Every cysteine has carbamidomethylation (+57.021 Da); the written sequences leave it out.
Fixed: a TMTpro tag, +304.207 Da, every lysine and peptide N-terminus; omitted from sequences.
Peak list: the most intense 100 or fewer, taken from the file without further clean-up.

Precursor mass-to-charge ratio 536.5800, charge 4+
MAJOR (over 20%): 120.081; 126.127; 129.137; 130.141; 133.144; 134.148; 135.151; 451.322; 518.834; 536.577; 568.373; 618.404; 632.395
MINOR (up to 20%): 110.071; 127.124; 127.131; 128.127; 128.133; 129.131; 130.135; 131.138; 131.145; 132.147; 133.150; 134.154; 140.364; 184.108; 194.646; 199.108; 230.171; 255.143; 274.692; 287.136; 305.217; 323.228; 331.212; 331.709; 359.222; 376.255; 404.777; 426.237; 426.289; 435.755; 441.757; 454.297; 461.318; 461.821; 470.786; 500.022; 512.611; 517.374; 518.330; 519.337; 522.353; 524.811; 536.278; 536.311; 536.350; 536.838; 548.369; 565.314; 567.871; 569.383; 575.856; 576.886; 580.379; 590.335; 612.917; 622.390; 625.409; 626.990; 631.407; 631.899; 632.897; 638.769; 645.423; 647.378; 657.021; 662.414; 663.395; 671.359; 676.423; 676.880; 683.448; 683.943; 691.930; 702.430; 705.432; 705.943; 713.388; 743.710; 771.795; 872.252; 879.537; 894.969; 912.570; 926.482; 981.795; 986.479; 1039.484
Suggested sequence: AKLDVQFAGT[Dehydrated]AK (fairly confident, 85%)
Matched intensity: 54%
Backbone bonds with an ion: 10 of 11
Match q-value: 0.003
From protein: Filamin-C (FLNC, Q14315)
Residues the ladder does not order: G9-T10
Assignments:
  451.322 y(1)
  522.353 y(2)
  662.414 y(4)
  331.709 y(4)++
  376.255 b(1)
  404.777 b(2)++
  461.318 b(3)++
  518.834 b(4)++
  568.373 b(5)++
  632.395 b(6)++
  705.943 b(7)++
  536.577 p++++
  120.081 Imm-F
  126.127 reporter ion
  127.124 reporter ion
  127.131 reporter ion
  128.127 reporter ion
  128.133 reporter ion
  129.131 reporter ion
  129.137 reporter ion
  130.135 reporter ion
  130.141 reporter ion
  131.138 reporter ion
  131.145 reporter ion
  132.147 reporter ion
  133.144 reporter ion
  133.150 reporter ion
  134.148 reporter ion
  134.154 reporter ion
  135.151 reporter ion
  461.821 b(3)++ isotope
  519.337 b(4)++ isotope
  632.897 b(6)++ isotope

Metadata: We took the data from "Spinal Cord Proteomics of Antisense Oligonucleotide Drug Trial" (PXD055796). Sample: Homo sapiens. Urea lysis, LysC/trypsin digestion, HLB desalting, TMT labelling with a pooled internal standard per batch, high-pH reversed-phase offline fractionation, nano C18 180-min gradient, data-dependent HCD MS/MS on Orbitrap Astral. Sample details: run type: fraction series; material: spinal cord tissue; extract: high-pH reversed-phase peptide fraction; fraction: 28. The proteins had been digested by trypsin. Spectra from Orbitrap Astral, fragmentation method HCD.